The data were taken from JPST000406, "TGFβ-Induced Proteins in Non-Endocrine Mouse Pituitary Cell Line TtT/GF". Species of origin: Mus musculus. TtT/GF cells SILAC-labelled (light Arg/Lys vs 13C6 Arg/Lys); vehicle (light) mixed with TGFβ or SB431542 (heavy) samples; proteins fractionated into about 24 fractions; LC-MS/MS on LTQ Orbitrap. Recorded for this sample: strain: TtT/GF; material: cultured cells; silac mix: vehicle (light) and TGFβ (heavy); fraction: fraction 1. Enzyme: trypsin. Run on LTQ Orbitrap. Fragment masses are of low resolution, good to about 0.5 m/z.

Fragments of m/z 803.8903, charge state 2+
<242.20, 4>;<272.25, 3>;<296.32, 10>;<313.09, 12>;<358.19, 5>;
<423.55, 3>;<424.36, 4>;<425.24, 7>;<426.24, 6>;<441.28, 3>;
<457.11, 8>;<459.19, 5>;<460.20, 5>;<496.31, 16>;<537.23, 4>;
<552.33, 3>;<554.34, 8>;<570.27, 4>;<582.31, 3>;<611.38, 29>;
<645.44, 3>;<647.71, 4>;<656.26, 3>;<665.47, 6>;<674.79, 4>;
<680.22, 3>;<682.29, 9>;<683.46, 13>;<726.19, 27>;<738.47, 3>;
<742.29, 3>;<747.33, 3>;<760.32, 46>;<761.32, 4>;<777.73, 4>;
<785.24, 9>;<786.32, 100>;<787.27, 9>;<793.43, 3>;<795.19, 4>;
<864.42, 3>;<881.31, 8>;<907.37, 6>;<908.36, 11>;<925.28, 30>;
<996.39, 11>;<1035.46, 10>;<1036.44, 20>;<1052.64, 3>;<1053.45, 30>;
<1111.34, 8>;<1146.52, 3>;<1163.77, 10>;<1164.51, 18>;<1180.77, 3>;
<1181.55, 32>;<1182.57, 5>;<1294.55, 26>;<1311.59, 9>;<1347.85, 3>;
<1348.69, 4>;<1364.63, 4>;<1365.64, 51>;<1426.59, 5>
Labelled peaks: y(2) = 296.32 | y(3) = 425.24 | y(4) = 496.31 | y(5) = 611.38 | y(6) = 726.19 | y(8) = 925.28 | y(9) = 1053.45 | y(10) = 1181.55 | y(11) = 1294.55 | y(12) = 1365.64 | y(12)++ = 683.46 | y(13)++ = 747.33 | b(2) = 242.20 | b(3) = 313.09 | b(5) = 554.34 | b(6) = 682.29 | b(8) = 881.31 | b(9) = 996.39 | b(10) = 1111.34 | b(12) = 1311.59 | b(13) = 1426.59 | y(8)-H2O = 907.37 | y(8)-NH3 = 908.36 | y(9)-H2O = 1035.46 | y(9)-NH3 = 1036.44 | y(12)-NH3 = 1348.69 | b(5)-NH3 = 537.23 | b(6)-NH3 = 665.47 | b(7)-NH3 = 793.43 | b(8)-NH3 = 864.42 | b(11)-H2O or y(10)-NH3 = 1164.51
Top hit: IQALQQQADDAEDR(+6)
Reliability: very strong, 99%
Formula: C58[13C]6H105N21O27 | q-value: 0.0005 | From protein: Tropomyosin alpha-4 chain (Tpm4, Q6IRU2) | Location: 14-27 | Protein's organism: Mus musculus | Observed mass: 1605.766 Da